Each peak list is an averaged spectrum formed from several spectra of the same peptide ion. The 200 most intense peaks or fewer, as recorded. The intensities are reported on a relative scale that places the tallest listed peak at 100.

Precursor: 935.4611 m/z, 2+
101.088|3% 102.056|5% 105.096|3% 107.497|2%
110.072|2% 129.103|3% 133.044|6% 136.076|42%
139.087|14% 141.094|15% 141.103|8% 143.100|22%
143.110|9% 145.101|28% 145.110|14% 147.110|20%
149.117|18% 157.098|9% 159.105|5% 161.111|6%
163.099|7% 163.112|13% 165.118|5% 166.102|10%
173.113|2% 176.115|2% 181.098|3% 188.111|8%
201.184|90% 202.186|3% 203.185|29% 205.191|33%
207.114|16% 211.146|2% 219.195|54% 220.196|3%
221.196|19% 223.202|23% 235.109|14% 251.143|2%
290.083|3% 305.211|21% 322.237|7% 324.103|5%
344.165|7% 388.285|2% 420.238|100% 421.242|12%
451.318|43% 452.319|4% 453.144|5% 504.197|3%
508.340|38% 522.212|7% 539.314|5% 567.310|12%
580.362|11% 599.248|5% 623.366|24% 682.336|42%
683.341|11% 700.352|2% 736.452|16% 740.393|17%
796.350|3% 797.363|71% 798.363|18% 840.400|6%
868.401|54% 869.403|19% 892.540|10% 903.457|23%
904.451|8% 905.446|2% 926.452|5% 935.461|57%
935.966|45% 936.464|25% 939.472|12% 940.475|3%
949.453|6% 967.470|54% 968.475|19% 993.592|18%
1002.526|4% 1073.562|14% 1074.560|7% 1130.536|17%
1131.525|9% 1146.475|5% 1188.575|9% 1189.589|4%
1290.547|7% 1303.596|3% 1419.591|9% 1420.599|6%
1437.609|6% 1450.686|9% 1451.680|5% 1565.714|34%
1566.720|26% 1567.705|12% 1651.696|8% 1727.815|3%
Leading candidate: (itraq8)-DFDDAVYC(cam)EK(itraq8) [99%]
Monoisotopic mass: 1868.9076 Da; Explained intensity: 51%; Bonds covered: 9 of 9; Order taken from the database: none
Marked peaks: [(451.318, "y1"), (580.362, "y2"), (740.393, "y3"), (903.457, "y4"), (1002.526, "y5"), (1073.562, "y6"), (1450.686, "y9"), (420.238, "b1"), (567.310, "b2"), (682.336, "b3"), (797.363, "b4"), (868.401, "b5"), (967.470, "b6"), (1130.536, "b7"), (949.453, "b6-H2O"), (539.314, "a2"), (840.400, "a5"), (939.472, "a6"), (926.452, "p-H2O 2+"), (935.461, "p 2+"), (290.083, "int C(cam)E"), (324.103, "int YC(cam)"), (453.144, "int YC(cam)E"), (102.056, "immonium E"), (133.044, "immonium C(cam)"), (136.076, "immonium Y"), (305.211, "cleaved tag"), (421.242, "b1 iso1"), (452.319, "y1 iso1"), (683.341, "b3 iso1"), (798.363, "b4 iso1"), (869.403, "b5 iso1"), (904.451, "y4 iso1"), (905.446, "y4 iso2"), (935.966, "p 2+ iso1"), (936.464, "p 2+ iso2"), (940.475, "a6 iso1"), (968.475, "b6 iso1"), (1074.560, "y6 iso1"), (1131.525, "b7 iso1"), (1451.680, "y9 iso1")]

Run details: Sample organism: Escherichia coli. Which fragmentation method? HCD.